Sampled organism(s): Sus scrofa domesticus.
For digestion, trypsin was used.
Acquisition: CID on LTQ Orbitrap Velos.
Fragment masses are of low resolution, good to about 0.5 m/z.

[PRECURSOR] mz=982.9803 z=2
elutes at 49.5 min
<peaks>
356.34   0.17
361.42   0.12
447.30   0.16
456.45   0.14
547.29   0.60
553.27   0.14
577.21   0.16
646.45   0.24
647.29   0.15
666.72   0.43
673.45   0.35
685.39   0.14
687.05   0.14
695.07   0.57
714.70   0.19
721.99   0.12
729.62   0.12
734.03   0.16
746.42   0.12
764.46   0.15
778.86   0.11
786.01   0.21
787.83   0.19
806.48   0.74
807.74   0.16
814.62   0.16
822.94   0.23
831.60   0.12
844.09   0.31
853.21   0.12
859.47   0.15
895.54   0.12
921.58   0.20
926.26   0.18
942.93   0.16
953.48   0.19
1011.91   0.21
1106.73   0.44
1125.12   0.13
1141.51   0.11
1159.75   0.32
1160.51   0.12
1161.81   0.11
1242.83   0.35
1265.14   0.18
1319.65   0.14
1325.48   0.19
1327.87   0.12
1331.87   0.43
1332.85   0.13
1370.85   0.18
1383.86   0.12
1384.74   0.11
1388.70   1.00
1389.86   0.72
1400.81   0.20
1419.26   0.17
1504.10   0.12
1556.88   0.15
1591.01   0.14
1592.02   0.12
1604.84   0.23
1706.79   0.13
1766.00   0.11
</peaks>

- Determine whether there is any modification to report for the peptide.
  Yes, as follows: carbamidomethylation on K9 and carbamidomethylation on C11.

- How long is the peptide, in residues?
  It has 16 residues.

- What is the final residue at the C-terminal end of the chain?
  Residue: lysine (K).

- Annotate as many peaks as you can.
  y3 361.42
y4 547.29
y5 646.45
y6 806.48
y7 921.58
y8 1106.73
y10 1331.87
y10^2 666.72
y11 1388.70
y11^2 695.07
y13 1591.01
y14^2 853.21
b5 577.21
b8 859.47
b10 1159.75
b11 1319.65
b13 1604.84
y11-18 1370.85
y14-18^2 844.09
b10-18 1141.51
b12-18 1400.81
y10 13C 1332.85
y11 13C 1389.86
y13 13C 1592.02

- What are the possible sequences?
  1. IFNSDGPQK[Carbamidomethyl]DC[Carbamidomethyl]VWTIK - 85%

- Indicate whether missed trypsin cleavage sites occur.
  There are none.

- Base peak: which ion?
  What appears at m/z 1388.70 is y11, namely the last 11 residues (GPQKDCVWTIK), charge 1+.